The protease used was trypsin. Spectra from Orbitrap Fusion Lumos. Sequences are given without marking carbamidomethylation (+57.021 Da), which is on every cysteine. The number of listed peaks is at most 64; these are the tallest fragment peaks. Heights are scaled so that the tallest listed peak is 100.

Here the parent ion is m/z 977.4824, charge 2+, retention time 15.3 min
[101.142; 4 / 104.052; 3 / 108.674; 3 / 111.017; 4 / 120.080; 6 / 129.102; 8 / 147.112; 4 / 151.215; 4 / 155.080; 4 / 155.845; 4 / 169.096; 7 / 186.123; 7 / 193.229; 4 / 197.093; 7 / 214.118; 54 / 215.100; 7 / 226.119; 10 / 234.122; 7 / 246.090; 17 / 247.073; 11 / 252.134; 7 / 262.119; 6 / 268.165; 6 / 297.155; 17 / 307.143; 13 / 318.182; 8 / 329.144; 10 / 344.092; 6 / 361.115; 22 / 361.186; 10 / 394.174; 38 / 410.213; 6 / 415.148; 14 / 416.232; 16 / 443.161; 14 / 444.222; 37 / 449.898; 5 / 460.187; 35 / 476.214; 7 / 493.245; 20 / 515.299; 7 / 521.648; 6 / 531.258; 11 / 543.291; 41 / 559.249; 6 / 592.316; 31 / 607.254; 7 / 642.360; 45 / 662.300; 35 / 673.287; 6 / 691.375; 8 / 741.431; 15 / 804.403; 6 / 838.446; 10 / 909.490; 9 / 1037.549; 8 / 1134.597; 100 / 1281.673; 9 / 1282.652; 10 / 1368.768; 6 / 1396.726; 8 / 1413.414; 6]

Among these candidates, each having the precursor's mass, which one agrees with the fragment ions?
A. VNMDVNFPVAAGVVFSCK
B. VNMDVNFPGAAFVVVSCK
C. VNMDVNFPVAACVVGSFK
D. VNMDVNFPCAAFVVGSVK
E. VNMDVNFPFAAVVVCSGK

Option B, VNMDVNFPGAAFVVVSCK. Matched b and y ions: 10 for A, 15 for B, 8 for C, 8 for D and 8 for E.

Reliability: 99%
What each peak is:
| m/z | ion |
|---|---|
| 147.112 | y1 |
| 307.143 | y2 |
| 394.174 | y3 |
| 493.245 | y4 |
| 592.316 | y5 |
| 691.375 | y6 |
| 838.446 | y7 |
| 909.490 | y8 |
| 1037.549 | y10 |
| 1134.597 | y11 |
| 1281.673 | y12 |
| 214.118 | b2 |
| 460.187 | b4 |
| 559.249 | b5 |
| 673.287 | b6 |
| 129.102 | y1-H2O |
| 476.214 | y4-NH3 |
| 197.093 | b2-NH3 |
| 443.161 | b4-NH3 |
| 186.123 | a2 |
| 531.258 | a5 |
| 155.080 | int(PG) |
| 215.100 | int(DV) |
| 226.119 | int(PGA) |
| 234.122 | int(NF-CO) |
| 246.090 | int(NM) |
| 247.073 | int(MD) |
| 262.119 | int(NF) |
| 297.155 | int(PGAA) |
| 318.182 | int(AFV) |
| 329.144 | int(DVN) |
| 361.115 | int(NMD) |
| 361.186 | int(VNF) |
| 444.222 | int(PGAAF) |
| 543.291 | int(PGAAFV) |
| 104.052 | M immonium |
| 120.080 | F immonium |